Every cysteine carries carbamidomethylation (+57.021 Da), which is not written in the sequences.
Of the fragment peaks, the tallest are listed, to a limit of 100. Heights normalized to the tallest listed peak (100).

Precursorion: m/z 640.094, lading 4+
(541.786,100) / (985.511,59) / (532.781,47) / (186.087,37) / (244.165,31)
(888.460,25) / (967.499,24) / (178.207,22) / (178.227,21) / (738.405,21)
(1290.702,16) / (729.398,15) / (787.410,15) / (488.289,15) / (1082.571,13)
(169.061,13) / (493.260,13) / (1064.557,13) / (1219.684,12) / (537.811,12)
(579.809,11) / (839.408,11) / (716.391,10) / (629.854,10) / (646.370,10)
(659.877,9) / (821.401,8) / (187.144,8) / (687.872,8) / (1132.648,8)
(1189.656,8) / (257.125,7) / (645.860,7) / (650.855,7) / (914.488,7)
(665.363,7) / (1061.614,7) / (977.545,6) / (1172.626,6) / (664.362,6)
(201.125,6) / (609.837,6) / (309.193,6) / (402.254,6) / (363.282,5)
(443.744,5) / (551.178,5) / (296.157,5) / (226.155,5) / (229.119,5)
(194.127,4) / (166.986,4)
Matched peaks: [(244.165, "y2"), (488.289, "y4"), (787.410, "y7"), (888.460, "y8"), (985.511, "y9"), (493.260, "y9 2+"), (1082.571, "y10"), (541.786, "y10 2+"), (186.087, "b2"), (257.125, "b3"), (609.837, "b11 2+"), (687.872, "b13 2+"), (738.405, "b14 2+"), (914.488, "b18 2+"), (226.155, "y2-H2O"), (967.499, "y9-H2O"), (1064.557, "y10-H2O"), (532.781, "y10-H2O 2+"), (169.061, "b2-NH3"), (650.855, "b12-NH3 2+"), (729.398, "b14-H2O 2+"), (201.125, "int(EV-CO)"), (229.119, "int(EV)")]
Sequence: GQAGGK(gg)LHIIEVGTPPTGNQPFPK
ID confidence: probable
Also possible: none in contention
Modifications: a diglycine remnant of ubiquitin on K6
Intensity explained: 66%
Cleavages seen: 11 of 23
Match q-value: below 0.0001
Protein: Clathrin heavy chain 1 (CLTC, Q00610)
Taxon: Homo sapiens
Measured neutral mass: 2556.347 Da
Residues whose order the peaks leave open: G1-Q2, G4-E11, V12-G13, N19-Q20, P21-F22, P23-K24

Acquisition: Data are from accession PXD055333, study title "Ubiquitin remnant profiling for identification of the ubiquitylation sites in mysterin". Biological source: Homo sapiens. The sample: strain: HEK293T; material: cells; extract: K-ε-GG ubiquitin remnant peptide enrichment. Cleavage enzyme: trypsin. Which instrument and fragmentation? Orbitrap Fusion Lumos and HCD.